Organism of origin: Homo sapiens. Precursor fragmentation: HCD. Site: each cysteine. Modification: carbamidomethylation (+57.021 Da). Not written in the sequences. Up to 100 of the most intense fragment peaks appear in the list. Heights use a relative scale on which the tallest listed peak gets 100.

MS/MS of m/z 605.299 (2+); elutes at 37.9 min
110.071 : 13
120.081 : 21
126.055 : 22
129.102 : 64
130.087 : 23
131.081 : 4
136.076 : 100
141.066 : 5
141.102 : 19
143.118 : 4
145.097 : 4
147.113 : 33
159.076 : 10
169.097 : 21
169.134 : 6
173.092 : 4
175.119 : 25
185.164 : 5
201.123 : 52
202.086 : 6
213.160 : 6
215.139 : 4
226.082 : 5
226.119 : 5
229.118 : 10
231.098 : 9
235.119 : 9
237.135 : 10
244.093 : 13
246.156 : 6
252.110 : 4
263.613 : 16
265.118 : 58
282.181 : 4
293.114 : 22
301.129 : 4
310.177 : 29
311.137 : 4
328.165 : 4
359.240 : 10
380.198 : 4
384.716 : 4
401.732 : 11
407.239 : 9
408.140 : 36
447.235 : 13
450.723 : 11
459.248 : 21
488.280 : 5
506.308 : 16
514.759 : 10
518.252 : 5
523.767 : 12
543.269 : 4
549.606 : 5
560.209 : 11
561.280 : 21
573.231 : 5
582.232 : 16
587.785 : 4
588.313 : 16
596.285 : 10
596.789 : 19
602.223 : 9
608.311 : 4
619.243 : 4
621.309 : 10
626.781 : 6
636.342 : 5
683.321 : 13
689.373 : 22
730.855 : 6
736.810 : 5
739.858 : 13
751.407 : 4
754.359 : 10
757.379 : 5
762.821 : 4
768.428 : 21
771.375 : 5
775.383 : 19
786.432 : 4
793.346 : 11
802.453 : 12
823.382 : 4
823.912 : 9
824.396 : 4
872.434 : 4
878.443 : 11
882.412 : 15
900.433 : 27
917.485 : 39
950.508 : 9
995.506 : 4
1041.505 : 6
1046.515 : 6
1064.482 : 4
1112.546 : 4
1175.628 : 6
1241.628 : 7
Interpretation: YEDLKNHYK 0.99
Formula: C55H80N14O17
Share of listed intensity explained: 50%
Protein match: Multiple inositol polyphosphate phosphatase 1 (MINPP1, Q9UNW1)
Residues: 455-463
Annotated peaks: 147.113 = y1, 310.177 = y2, 447.235 = y3, 561.280 = y4, 689.373 = y5, 802.453 = y6, 401.732 = y6^2, 917.485 = y7, 459.248 = y7^2, 523.767 = y8^2, 293.114 = b2, 408.140 = b3, 129.102 = y1-H2O, 130.087 = y1-NH3, 543.269 = y4-H2O, 514.759 = y8-H2O^2, 882.412 = b7-H2O, 265.118 = a2, 596.789 = prec-NH3^2, 201.123 = int. DL-CO, 229.118 = int. DL, 252.110 = int. NH, 301.129 = int. HY, 110.071 = imm H, 136.076 = imm Y